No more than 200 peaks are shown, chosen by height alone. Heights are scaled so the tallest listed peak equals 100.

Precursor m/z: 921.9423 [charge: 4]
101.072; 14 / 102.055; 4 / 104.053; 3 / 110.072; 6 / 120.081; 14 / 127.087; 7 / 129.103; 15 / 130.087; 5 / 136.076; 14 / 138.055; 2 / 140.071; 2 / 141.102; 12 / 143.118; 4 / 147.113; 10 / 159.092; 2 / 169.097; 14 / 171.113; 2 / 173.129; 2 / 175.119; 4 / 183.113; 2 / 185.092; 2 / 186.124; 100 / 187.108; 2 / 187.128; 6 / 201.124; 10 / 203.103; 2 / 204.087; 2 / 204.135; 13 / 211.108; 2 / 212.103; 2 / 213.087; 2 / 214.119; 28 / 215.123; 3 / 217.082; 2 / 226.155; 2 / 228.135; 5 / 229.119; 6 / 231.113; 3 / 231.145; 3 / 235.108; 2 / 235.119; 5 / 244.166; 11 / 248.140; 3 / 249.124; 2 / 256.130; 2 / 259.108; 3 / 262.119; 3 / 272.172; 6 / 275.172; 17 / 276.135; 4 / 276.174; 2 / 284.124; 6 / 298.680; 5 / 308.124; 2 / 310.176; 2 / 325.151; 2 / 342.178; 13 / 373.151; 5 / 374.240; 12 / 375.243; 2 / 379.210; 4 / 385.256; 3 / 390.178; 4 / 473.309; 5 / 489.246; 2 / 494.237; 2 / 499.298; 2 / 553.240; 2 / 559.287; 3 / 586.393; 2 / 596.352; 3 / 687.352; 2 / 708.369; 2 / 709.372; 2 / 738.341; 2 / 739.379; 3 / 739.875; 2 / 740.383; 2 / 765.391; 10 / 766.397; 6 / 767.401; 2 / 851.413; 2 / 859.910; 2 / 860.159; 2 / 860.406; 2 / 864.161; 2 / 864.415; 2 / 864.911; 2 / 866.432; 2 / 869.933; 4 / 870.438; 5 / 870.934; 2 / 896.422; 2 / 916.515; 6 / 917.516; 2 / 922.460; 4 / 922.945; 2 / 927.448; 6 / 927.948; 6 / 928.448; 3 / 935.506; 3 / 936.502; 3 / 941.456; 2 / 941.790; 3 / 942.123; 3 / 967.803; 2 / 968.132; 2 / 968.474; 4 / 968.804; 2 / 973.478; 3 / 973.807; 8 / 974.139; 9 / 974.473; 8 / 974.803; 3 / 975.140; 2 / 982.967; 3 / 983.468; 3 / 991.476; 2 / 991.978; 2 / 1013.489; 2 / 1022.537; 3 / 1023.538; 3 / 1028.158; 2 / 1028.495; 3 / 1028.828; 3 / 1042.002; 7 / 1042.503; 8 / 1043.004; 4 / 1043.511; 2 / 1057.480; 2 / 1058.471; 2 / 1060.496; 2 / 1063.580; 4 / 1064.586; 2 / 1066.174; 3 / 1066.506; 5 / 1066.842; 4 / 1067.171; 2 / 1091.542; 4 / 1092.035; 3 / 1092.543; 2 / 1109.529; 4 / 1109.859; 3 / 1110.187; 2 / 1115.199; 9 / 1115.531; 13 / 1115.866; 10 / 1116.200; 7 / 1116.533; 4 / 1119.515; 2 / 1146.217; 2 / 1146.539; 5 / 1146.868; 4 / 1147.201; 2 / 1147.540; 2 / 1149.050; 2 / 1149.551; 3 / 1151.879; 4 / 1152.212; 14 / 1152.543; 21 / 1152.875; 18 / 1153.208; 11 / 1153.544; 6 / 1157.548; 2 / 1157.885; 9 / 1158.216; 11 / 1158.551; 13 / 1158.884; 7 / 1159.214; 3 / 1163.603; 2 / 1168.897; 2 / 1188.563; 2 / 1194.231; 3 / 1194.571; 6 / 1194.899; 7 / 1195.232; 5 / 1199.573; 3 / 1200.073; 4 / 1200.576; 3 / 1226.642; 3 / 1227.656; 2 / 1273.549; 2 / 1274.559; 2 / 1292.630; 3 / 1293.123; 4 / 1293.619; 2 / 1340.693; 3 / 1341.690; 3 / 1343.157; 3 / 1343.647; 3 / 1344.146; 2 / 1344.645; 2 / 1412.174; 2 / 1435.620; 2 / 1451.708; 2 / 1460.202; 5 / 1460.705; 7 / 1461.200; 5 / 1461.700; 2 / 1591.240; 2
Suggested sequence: NVQFNYPHTSVTDVTQN(deam)NFHNYFGGSEIVVAGK
Assignment confidence: 0.70
Lower-ranked matches: NVQFNYPHTSVTDVTQNN(deam)FHNYFGGSEIVVAGK (0.20); NVQFNYPHTSVTDVTQ(deam)NNFHNYFGGSEIVVAGK (0.05)
Localization is not certain.
From protein: Inter-alpha-trypsin inhibitor heavy chain H2 (ITIH2, P19823); Residues: 500-532; Protein's organism: Homo sapiens; Measured neutral mass: 3683.740 Da
Fragment annotation (best match):
- immonium Q, 101.072
- immonium E, 102.055
- immonium H, 110.072
- immonium F, 120.081
- y1-18, 129.103
- y1-17, 130.087
- immonium Y, 136.076
- internal VA-28, 143.118
- y1, 147.113
- internal VA, 171.113
- internal VT-28, 173.129
- internal VT-18, 183.113
- a2, 186.124
- y2-17, 187.108
- a2 iso1, 187.128
- internal VT, 201.124
- y2, 204.135
- b2, 214.119
- b2 iso1, 215.123
- internal TD, 217.082
- internal VQ, 228.135
- internal PH, 235.119
- internal QF-28, 248.140
- internal FN, 262.119
- y3, 275.172
- internal QF, 276.135
- y3 iso1, 276.174
- b3-17, 325.151
- b3, 342.178
- y4, 374.240
- y4 iso1, 375.243
- internal QFN, 390.178
- y5, 473.309
- b4, 489.246
- internal QFNY, 553.240
- y6, 586.393
- y14(2+), 739.379
- y14(2+) iso1, 739.875
- y14(2+) iso2, 740.383
- y16(2+), 869.933
- y16(2+) iso1, 870.438
- y16(2+) iso2, 870.934
- y10, 916.515
- y10 iso1, 917.516
- y17(2+), 927.448
- y17(2+) iso1, 927.948
- y17(2+) iso2, 928.448
- y26(3+), 941.456
- y26(3+) iso1, 941.790
- y26(3+) iso2, 942.123
- y27(3+), 973.807
- y27(3+) iso1, 974.139
- y27(3+) iso2, 974.473
- y27(3+) iso3, 974.803
- y18-17(2+), 982.967
- y18-17(2+) iso1, 983.468
- y18(2+), 991.476
- y18(2+) iso1, 991.978
- y28(3+), 1028.158
- y28(3+) iso1, 1028.495
- y28(3+) iso2, 1028.828
- y19(2+), 1042.002
- y19(2+) iso1, 1042.503
- y19(2+) iso2, 1043.004
- y19(2+) iso3, 1043.511
- y11, 1063.580
- y11 iso1, 1064.586
- y29(3+), 1066.174
- y29(3+) iso1, 1066.506
- y29(3+) iso2, 1066.842
- y29(3+) iso3, 1067.171
- y20(2+), 1091.542
- y20(2+) iso1, 1092.035
- y20(2+) iso2, 1092.543
- y30(3+), 1115.199
- y30(3+) iso1, 1115.531
- y30(3+) iso2, 1115.866
- y30(3+) iso3, 1116.200
- y21(2+), 1149.050
- y21(2+) iso1, 1149.551
- y31(3+), 1157.885
- y31(3+) iso1, 1158.216
- y31(3+) iso2, 1158.551
- y31(3+) iso3, 1158.884
- y22(2+), 1199.573
- y22(2+) iso1, 1200.073
- y22(2+) iso2, 1200.576
- y12, 1226.642
- y12 iso1, 1227.656
- y24(2+), 1292.630
- y24(2+) iso1, 1293.123
- y24(2+) iso2, 1293.619
- y13, 1340.693
- y13 iso1, 1341.690
- y25(2+), 1343.157
- y25(2+) iso1, 1343.647
- y25(2+) iso2, 1344.146
- y25(2+) iso3, 1344.645
- y27-17(2+), 1451.708
- y27(2+), 1460.202
- y27(2+) iso1, 1460.705
- y27(2+) iso2, 1461.200
- y27(2+) iso3, 1461.700

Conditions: This one is from Homo sapiens. enzyme=trypsin. Fragmentation by HCD.